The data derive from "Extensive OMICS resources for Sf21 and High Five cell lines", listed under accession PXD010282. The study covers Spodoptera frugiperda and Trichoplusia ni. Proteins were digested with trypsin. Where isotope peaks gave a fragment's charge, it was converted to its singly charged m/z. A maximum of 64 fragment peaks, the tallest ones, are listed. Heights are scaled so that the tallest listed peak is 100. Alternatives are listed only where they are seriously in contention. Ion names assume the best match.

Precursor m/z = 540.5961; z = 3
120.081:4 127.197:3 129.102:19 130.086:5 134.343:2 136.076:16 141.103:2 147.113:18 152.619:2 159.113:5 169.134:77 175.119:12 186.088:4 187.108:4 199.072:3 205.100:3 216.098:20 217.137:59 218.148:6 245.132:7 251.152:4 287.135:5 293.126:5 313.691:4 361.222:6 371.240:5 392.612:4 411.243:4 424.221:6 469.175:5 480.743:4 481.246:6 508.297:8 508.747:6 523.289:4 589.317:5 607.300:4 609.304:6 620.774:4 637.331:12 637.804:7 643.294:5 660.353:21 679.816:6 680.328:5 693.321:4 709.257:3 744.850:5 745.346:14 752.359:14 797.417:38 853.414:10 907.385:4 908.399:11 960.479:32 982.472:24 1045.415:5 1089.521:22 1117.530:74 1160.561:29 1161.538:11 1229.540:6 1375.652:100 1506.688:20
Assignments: {"y1": 147.113, "y2": 218.148, "y5": 589.317, "y6": 660.353, "y7": 797.417, "y8": 960.479, "y8++": 480.743, "y9": 1089.521, "y10": 1160.561, "y11++": 637.804, "y12": 1375.652, "y13": 1506.688, "b2": 245.132, "y1-H2O": 129.102, "y1-NH3": 130.086, "y12-NH3++": 679.816, "y13-H2O++": 744.850, "a2": 217.137, "internal NA": 186.088, "internal TN": 216.098, "internal TNA": 287.135, "immonium Y": 136.076}
Top candidate: LMTNAEYHAEELAK
Probability correct: 99%
Molecular formula: C70H110N18O24S; Calculated mass: 1618.7661 Da; Error: +0.2 ppm; Matched intensity: 53%; Bonds covered: 11 of 13; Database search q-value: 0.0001; Taxon: Trichoplusia ni; Order not shown by the fragments: E10-L12